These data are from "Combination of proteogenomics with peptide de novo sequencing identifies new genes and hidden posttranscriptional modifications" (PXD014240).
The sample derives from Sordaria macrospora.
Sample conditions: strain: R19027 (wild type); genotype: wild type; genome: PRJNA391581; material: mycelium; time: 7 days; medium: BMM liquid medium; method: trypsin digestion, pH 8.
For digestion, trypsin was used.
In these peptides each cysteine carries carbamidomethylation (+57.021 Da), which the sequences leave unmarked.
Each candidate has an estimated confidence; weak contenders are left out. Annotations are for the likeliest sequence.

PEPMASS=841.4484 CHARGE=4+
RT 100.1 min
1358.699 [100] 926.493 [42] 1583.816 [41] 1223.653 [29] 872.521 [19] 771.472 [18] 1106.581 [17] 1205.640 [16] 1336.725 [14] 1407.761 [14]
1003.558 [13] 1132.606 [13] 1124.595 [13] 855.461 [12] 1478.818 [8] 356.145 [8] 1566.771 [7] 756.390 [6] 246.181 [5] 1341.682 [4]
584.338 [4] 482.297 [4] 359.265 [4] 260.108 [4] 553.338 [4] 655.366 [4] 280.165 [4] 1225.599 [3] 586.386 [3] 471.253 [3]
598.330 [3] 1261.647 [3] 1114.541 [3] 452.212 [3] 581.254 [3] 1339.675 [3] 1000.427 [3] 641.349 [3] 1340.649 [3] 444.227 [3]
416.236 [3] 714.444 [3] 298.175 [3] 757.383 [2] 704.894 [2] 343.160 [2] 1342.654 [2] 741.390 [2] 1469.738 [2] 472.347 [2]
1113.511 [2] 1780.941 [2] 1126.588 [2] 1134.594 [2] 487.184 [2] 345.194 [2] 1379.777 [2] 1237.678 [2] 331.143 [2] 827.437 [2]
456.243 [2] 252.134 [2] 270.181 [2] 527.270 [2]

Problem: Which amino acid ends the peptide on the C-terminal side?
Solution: The residue is lysine (K).

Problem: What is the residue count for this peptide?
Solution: Number of residues: 33.

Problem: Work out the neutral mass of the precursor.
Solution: That works out to 3361.764 Da: (m/z − 1.00728) × 4.

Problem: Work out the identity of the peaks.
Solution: 246.181 = y2 +VK; 359.265 = y3 +L; 472.347 = y4 +L; 586.386 = y5 +N; 714.444 = y6 +Q; 771.472 = y7 +G; 872.521 = y8 +T; 1003.558 = y9 +M; 1132.606 = y10 +E; 1261.647 = y11 +E; 1358.699 = y12 +P; 1583.816 = y14 +PQ; 471.253 = b5; 584.338 = b6 +L; 641.349 = b7 +G; 756.390 = b8 +D; 855.461 = b9 +V; 926.493 = b10 +A; 1124.595 = b12 +PT; 1223.653 = b13 +V; 1336.725 = b14 +L; 1407.761 = b15 +A; 1478.818 = b16 +A; 1341.682 = y12-NH3; 1469.738 = y13-NH3; 1566.771 = y14-NH3; 1106.581 = b12-H2O; 1205.640 = b13-H2O; 260.108 = internal AMG; 270.181 = internal GVL; 280.165 = internal PTV-H2O; 298.175 = internal PTV; 331.143 = internal AAMG; 343.160 = internal EGGV; 356.145 = internal PEE; 452.212 = internal PQPE; 482.297 = internal PTVLA; 487.184 = internal PEEM; 581.254 = internal PQPEE

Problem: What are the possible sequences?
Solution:
  KEGGVLGDVAPTVLAAMGLPQPEEMTGQNLLVK [confident, 99%]

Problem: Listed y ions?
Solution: y2, y3, y4, y5, y6, y7, y8, y9, y10, y11, y12 and y14.